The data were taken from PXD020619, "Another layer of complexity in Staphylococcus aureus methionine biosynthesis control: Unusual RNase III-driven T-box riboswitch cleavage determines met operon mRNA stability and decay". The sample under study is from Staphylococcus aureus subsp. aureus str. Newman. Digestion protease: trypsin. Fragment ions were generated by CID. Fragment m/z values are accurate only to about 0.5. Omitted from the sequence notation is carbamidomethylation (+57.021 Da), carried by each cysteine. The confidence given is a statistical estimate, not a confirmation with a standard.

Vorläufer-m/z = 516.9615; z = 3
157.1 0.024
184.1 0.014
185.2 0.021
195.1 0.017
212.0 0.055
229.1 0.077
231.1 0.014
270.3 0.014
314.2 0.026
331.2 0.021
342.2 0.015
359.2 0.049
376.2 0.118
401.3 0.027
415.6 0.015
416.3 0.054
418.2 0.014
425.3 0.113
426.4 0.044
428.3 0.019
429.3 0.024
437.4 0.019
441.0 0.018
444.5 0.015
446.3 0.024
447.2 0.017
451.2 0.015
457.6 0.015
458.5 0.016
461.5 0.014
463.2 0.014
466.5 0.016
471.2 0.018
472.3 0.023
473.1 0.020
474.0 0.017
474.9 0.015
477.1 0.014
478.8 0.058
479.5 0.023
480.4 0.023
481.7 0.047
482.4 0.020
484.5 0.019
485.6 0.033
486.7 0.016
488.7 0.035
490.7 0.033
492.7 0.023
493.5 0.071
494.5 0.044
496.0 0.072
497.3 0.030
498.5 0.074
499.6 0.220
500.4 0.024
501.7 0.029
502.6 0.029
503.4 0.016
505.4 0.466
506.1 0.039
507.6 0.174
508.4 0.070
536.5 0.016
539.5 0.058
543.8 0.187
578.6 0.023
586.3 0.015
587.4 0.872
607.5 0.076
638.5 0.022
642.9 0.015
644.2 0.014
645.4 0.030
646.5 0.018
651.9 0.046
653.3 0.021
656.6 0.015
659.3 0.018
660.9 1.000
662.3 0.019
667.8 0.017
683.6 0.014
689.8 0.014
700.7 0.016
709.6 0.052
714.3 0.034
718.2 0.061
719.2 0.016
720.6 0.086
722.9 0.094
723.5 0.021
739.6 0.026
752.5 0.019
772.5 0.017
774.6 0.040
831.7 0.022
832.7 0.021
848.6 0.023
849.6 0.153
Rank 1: NNFSTK(+8.01)PNVIAVTK(+8.01), 0.99
Modified residues: a heavy SILAC label on K6 and a heavy SILAC label on K14
Molecular formula: C56[13C]12H113N15[15N]4O21
Monoisotopic mass: 1547.8642 Da
Precursor error: -1.0 ppm
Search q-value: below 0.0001
Source protein: Pyridoxal phosphate homeostasis protein (NWMN_1098, A0A0H3K8A7)
Observed mass: 1547.863 Da
Order not fixed by the main ion series: P7-N8, I10-K14
Ions assigned: b2 (229.1), b3 (376.2), y8^2 (425.3), y9^2 (493.5), b9^2 (505.4), y5 (539.5), y10^2 (543.8), y11^2 (587.4), y6 (638.5), y12^2 (660.9), y8 (849.6)